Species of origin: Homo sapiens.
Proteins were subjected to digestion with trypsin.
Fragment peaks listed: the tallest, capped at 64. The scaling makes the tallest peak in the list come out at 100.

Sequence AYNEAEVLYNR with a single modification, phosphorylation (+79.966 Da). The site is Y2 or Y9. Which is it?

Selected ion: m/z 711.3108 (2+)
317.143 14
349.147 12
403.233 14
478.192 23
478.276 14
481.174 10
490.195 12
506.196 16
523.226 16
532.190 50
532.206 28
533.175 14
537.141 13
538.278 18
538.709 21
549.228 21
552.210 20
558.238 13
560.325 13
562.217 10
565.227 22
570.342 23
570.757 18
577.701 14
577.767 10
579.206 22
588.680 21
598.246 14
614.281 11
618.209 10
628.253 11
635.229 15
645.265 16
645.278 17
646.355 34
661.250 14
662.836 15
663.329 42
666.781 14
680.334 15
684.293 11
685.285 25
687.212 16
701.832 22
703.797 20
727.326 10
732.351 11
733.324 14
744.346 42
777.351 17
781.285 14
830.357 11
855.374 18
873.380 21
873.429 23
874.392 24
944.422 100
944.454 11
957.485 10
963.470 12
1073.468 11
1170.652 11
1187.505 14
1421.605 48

The residue carrying it is Y9: AYNEAEVLY[Phospho]NR. Y9, not Y2, is consistent with y3 at 532.190, y5 at 744.346 and y7 at 944.422.

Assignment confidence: firm
Peak identities: y3 at 532.190, y4 at 645.278, y5 at 744.346, y6 at 873.380, y7 at 944.422, y8 at 1073.468, y9 at 1187.505, b3 at 349.147, b4 at 478.192, b5 at 549.228, b7 at 777.351, y4-NH3 at 628.253, y5-NH3 at 727.326, y6-H2O at 855.374, y10-H2O++ at 666.781, b5-NH3 at 532.206, b6-NH3 at 661.250, precursor at 1421.605